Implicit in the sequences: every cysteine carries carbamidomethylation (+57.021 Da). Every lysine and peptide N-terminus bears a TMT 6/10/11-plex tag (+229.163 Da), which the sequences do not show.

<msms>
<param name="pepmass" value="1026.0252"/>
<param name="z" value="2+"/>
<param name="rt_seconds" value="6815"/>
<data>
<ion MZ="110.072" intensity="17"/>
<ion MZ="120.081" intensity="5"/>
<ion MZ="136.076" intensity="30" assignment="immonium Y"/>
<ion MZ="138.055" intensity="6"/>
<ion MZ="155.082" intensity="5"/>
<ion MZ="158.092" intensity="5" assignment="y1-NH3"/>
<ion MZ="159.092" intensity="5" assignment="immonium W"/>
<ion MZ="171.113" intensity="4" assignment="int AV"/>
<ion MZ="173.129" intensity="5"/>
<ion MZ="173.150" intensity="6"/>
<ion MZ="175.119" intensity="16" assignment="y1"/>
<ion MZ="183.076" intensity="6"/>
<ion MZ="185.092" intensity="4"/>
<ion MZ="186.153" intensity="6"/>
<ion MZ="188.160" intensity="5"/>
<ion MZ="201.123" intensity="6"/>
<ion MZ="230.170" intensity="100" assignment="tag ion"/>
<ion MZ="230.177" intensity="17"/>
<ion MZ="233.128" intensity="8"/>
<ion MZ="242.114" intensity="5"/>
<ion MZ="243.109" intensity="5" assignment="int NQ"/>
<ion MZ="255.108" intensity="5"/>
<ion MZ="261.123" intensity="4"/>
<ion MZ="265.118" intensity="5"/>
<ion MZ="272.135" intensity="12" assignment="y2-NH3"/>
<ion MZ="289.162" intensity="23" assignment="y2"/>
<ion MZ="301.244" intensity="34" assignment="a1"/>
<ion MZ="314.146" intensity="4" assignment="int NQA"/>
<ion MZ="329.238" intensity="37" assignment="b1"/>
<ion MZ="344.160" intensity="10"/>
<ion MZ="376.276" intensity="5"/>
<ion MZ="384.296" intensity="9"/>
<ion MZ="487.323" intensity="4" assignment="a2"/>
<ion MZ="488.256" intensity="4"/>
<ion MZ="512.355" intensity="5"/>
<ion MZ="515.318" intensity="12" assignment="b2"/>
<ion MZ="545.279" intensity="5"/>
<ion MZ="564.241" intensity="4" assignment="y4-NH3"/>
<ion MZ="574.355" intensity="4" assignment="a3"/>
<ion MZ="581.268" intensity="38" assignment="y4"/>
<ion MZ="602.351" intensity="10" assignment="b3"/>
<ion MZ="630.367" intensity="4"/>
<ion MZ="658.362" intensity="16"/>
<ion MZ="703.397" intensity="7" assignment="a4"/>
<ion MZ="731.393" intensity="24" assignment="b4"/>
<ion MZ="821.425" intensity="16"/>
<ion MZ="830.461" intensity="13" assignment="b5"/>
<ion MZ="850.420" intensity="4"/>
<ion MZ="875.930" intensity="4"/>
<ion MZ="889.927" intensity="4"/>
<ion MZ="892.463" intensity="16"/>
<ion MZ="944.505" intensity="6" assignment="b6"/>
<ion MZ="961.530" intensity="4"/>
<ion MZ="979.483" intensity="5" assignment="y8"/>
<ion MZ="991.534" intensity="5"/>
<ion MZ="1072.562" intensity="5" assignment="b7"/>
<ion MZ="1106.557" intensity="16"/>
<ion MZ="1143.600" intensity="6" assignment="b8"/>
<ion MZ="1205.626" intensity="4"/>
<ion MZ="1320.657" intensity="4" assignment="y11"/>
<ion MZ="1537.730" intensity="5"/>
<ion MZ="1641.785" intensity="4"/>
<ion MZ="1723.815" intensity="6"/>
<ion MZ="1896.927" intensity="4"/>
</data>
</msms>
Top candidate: VWSEVNQAVLDYENR [almost certain, 99%]
Molecular formula: C88[13C]4H140N23[15N]O29
Theoretical neutral mass: 2050.0323 Da
Share of listed intensity explained: 61%
Protein: Glucose-induced degradation protein 8 homolog (GID8, Q9NWU2)
Residues: 172-186
Protein's organism: Homo sapiens
Precursor neutral mass: 2050.036 Da

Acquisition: Species sampled: Homo sapiens. Sample details: run type: fraction series; material: cells; fraction: 3. Proteins were cut into peptides with trypsin. Fragmentation by HCD; spectra measured on Q Exactive HF.